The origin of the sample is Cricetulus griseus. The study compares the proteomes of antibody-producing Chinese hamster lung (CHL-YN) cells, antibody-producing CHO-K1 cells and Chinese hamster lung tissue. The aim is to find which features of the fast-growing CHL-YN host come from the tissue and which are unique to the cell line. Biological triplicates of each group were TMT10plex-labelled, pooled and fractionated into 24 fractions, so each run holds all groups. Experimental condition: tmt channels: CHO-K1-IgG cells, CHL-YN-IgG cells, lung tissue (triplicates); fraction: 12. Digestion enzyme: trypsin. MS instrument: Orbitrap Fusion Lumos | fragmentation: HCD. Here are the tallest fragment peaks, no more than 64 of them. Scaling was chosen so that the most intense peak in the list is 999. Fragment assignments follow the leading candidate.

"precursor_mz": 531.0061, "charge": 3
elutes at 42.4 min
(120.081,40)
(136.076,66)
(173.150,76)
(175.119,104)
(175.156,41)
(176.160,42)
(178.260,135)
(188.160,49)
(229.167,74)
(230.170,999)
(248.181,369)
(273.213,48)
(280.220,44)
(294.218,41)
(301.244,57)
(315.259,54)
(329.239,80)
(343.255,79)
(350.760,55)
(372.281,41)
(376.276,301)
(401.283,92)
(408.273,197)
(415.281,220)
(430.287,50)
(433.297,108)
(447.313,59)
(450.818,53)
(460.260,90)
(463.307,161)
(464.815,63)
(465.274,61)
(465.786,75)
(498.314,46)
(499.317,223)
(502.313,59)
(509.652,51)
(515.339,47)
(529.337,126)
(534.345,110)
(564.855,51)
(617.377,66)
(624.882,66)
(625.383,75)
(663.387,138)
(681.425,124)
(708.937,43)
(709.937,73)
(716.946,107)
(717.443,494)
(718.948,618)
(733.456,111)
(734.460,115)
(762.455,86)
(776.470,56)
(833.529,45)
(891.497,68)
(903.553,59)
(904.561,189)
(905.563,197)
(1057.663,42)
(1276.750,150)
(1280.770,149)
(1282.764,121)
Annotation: 376.276 y1 +K[TMT6plex], 463.307 y2 +S, 534.345 y3 +A, 663.387 y4 +E, 762.455 y5 +V, 891.497 y6 +E, 624.882 y7 2+ +K[TMT6plex], 343.255 b1 +[TMT6plex]-L, 350.760 b2 2+ +K[TMT6plex], 415.281 b3 2+ +E, 464.815 b4 2+ +V, 1057.663 b5 +E, 529.337 b5 2+, 564.855 b6 2+ +A, 315.259 a1, 230.170 tag ion, 625.383 y7 2+ isotope
Possible sequences:
#1 [TMT6plex]-LK[TMT6plex]EVEASK[TMT6plex] - 99%
Mods: a TMT 6/10/11-plex tag on the N-terminus, a TMT 6/10/11-plex tag on K2 and a TMT 6/10/11-plex tag on K8 | Formula: C63[13C]12H130N13[15N]3O20 | Share of listed intensity explained: 34% | Bond coverage: 7 of 7 | Neutral mass: 1589.996 Da | Residues whose order the peaks leave open: none